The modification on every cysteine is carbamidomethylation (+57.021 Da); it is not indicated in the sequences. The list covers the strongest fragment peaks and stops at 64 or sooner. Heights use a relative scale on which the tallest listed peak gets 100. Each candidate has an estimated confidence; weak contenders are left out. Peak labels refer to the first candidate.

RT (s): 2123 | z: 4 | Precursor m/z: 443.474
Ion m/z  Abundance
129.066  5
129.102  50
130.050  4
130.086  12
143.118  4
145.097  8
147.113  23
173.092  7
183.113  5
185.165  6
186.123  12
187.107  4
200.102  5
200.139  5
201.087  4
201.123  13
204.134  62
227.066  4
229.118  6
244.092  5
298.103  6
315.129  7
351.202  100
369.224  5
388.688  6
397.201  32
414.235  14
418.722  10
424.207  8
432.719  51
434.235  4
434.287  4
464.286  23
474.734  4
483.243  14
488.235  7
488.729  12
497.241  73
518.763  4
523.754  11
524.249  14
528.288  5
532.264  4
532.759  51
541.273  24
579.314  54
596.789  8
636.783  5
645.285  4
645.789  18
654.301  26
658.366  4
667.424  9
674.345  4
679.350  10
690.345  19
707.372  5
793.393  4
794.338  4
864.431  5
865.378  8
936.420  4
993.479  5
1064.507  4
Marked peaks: 147.113 [y(1) +K] | 204.134 [y(2) +G] | 351.202 [y(3) +F] | 464.286 [y(4) +I] | 579.314 [y(5) +D] | 707.372 [y(6) +Q] | 200.139 [b(2) +KA] | 414.235 [b(4) +VD] | 679.350 [b(6) +QH] | 793.393 [b(7) +N] | 397.201 [b(7)++] | 864.431 [b(8) +A] | 432.719 [b(8)++] | 993.479 [b(9) +E] | 497.241 [b(9)++] | 1064.507 [b(10) +A] | 532.759 [b(10)++] | 596.789 [b(11)++ +Q] | 654.301 [b(12)++ +D] | 129.102 [y(1)-H2O] | 130.086 [y(1)-NH3] | 186.123 [y(2)-H2O] | 187.107 [y(2)-NH3] | 690.345 [y(6)-NH3] | 183.113 [b(2)-NH3] | 388.688 [b(7)-NH3++] | 424.207 [b(8)-NH3++] | 488.235 [b(9)-H2O++] | 488.729 [b(9)-NH3++] | 523.754 [b(10)-H2O++] | 524.249 [b(10)-NH3++] | 645.789 [b(12)-NH3++] | 173.092 [internal-AE-CO] | 200.102 [internal-AQ] | 201.087 [internal-AE] | 201.123 [internal-DI-CO] | 229.118 [internal-DI] | 244.092 [internal-DQ] | 315.129 [internal-NAE]
Plausible peptides: {"KAVDQHNAEAQDIFGK": 0.99}
Modifications: none
Calculated monoisotopic mass: 1769.8697 Da
Matched intensity: 83%
Observed mass: 1769.867 Da
Residues the ladder does not order: K1-A2, V3-D4, Q5-H6

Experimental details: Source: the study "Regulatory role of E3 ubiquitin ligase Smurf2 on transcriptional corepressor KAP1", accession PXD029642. The origin of the sample is Homo sapiens. Sample details: strain: HEK293T; material: cells; genotype: FLAG-KAP1 overexpression. Digestion enzyme: trypsin. The spectra come from Q Exactive, and fragmentation was by HCD.